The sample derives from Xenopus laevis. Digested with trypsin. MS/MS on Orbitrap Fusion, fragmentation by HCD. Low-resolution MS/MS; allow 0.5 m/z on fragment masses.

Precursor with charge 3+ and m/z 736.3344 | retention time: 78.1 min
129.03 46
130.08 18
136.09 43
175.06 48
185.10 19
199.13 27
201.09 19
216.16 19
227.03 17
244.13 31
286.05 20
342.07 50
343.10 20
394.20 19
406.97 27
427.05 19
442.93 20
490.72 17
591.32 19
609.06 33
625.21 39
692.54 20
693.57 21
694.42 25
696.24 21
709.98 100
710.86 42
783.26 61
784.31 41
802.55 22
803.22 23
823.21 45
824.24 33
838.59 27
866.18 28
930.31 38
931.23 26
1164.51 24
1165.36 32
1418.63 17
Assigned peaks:
  129.03 y1-H2O
  136.09 Y immonium
  199.13 b2-NH3
  216.16 b2
  227.03 y2-NH3
  244.13 y2
  406.97 y3
  609.06 b5
  625.21 y5
  692.54 y12++
  696.24 y6
  783.26 y7
  823.21 b7
  930.31 y8
  931.23 y8 13C
  1164.51 b10
Sequence: SKYDDITPEDIM[Oxidation]SAAM[Oxidation]YPK
Estimated confidence: 99%
Other candidates: nothing close
Modifications: oxidation on M12 and oxidation on M16 | Monoisotopic mass: 2205.9810 Da | Error: +0.2 ppm | Bond coverage: 10 of 18 | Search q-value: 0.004 | Protein: Pyruvate carboxylase (LOC108715122, A0A1L8GCZ4)